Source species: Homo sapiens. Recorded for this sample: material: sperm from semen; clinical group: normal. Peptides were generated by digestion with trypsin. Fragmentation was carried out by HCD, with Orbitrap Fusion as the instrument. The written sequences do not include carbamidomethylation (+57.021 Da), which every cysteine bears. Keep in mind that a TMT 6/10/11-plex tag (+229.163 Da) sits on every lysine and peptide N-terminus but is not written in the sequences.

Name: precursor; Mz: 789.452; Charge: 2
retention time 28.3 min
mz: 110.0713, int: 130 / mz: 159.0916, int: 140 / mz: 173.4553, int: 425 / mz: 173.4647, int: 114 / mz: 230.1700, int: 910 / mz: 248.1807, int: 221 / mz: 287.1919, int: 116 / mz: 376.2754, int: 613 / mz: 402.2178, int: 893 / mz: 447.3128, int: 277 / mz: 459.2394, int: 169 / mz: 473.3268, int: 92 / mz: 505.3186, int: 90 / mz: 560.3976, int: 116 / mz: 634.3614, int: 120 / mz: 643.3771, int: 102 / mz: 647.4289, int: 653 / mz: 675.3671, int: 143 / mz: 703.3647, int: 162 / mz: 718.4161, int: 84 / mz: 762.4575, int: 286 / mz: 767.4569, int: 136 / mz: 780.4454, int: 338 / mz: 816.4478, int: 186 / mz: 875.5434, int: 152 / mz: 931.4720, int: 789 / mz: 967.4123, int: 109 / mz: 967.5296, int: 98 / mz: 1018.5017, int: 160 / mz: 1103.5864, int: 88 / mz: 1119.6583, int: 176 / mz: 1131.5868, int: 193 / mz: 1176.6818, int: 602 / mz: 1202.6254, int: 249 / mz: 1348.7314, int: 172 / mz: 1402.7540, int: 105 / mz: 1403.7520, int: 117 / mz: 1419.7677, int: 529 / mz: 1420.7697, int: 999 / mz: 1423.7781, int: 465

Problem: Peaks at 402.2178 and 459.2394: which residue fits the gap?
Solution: The spacing comes out at 57.0216. That corresponds to glycine (G), residue mass 57.0215.

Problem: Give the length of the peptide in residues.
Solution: The peptide is 11 residues long.

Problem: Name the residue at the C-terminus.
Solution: Residue: lysine (K).

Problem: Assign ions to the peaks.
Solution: tag ion (230.17), b2+ (402.22), b7+ (931.47), y4+ (647.43), y1+ (376.28), y9+ (1176.68), precursor-H2O++ (780.45), y5+ (762.46), y2+ (447.31), b10+ (1202.63), b9+ (1131.59), b6+ (816.45), y8+ (1119.66), b3+ (459.24), b5+ (703.36), b8+ (1018.50), y6+ (875.54), a5+ (675.37), b1+ (287.19), y3+ (560.40), a9+ (1103.59)

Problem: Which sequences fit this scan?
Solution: GDGPFLDSLAK (99%)

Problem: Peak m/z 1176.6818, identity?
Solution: The peak at m/z 1176.6818 belongs to y9+, i.e. the last 9 residues (GPFLDSLAK), charge 1+.

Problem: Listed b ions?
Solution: b1, b2, b3, b5, b6, b7, b8, b9 and b10.

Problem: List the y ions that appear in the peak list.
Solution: y1, y2, y3, y4, y5, y6, y8 and y9.